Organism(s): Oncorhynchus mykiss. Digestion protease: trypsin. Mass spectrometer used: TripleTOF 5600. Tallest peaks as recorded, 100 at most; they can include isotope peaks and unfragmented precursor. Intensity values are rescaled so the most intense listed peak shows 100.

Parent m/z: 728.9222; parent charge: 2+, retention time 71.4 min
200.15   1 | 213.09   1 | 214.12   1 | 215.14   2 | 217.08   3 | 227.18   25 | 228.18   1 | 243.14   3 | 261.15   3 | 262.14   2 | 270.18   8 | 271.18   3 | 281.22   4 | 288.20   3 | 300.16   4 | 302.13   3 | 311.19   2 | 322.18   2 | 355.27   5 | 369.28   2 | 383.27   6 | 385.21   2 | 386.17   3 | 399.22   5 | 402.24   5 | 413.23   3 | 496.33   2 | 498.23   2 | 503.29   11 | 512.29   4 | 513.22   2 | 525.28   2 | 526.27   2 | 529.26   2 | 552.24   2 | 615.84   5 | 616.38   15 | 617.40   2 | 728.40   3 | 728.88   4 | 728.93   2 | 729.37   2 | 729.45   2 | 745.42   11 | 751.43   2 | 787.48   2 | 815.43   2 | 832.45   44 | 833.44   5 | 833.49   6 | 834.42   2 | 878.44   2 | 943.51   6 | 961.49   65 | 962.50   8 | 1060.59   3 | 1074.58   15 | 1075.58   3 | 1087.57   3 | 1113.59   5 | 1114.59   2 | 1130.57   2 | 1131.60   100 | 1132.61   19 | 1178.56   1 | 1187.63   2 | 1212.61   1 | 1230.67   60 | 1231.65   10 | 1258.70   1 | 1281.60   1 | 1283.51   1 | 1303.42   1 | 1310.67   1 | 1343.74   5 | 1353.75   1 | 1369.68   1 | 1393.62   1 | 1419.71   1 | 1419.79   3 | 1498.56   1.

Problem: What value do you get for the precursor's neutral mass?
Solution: Computed: 1455.830 Da. Method: (m/z − 1.00728) × 2.

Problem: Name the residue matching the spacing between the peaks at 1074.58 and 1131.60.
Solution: That is a gap of 57.02, so it matches glycine (G) (residue mass 57.02).

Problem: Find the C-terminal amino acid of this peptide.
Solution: Arginine, R.

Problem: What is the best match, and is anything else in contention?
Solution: ILVGLESELTNLR, 99%

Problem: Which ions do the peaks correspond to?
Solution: 215.14: int. LT | 217.08: int. ES | 227.18: b2 | 228.18: b2 M+1 | 271.18: y2-17 | 288.20: y2 | 355.27: a4 | 383.27: b4 | 399.22: int. VGLE | 402.24: y3 | 503.29: y4 | 615.84: y11^2 | 616.38: y5 | 745.42: y6 | 815.43: y7-17 | 832.45: y7 | 961.49: y8 | 962.50: y8 M+1 | 1074.58: y9 | 1075.58: y9 M+1 | 1113.59: y10-18 | 1131.60: y10 | 1132.61: y10 M+1 | 1230.67: y11 | 1343.74: y12

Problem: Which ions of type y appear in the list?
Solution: y2, y3, y4, y5, y6, y7, y8, y9, y10, y11 and y12.

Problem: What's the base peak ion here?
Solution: The peak at m/z 1131.60 comes from y10, that is, the last 10 residues (GLESELTNLR), charge 1+.

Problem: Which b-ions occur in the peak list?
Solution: b2 and b4.